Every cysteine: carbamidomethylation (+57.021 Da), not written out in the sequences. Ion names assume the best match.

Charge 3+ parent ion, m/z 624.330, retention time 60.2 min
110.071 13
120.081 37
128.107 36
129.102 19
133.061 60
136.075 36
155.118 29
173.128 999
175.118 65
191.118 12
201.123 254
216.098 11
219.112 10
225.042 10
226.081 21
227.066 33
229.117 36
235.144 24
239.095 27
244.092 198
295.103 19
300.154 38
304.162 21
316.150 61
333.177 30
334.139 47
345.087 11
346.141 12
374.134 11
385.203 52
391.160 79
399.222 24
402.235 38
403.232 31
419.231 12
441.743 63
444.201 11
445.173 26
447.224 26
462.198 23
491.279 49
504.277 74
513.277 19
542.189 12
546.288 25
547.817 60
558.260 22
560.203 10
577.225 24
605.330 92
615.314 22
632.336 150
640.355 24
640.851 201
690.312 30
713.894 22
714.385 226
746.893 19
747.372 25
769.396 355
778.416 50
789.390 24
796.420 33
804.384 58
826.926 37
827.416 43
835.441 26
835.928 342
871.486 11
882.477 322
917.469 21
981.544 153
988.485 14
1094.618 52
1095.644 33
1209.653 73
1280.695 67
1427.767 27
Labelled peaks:
imm H 110.071
imm F 120.081
a2 173.128
y1 175.118
internal FA-28 191.118
b2 201.123
internal DQ-28 216.098
internal FA 219.112
internal ID 229.117
internal DQ 244.092
internal AN[+0.9840]L 300.154
y2 304.162
b3 316.150
internal FAN[+0.9840] 334.139
y6^2 385.203
internal DQF 391.160
internal AN[+0.9840]LV 399.222
y3 403.232
y7^2 441.743
internal FAN[+0.9840]L 447.224
internal DQFA 462.198
y8^2 491.279
y4 504.277
y9^2 547.817
y10^2 605.330
y5-17 615.314
y5 632.336
y11^2 640.851
y12^2 714.385
y6 769.396
y13^2 778.416
y14-18^2 826.926
y14-17^2 827.416
y14^2 835.928
y7 882.477
y8 981.544
y9 1094.618
y10 1209.653
y11 1280.695
y12 1427.767
Peptide: SIDQFAN[+0.9840]LVLHQTVER (confidence 0.90)
Calculated monoisotopic mass: 1869.9585 Da; Protein match: U6 snRNA-associated Sm-like protein LSm1 (LSM1, O15116); Residues: 34-49; Taxon: Homo sapiens

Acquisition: The biological source of the sample is Homo sapiens. Digestion enzyme: trypsin. How were the ions fragmented? By HCD.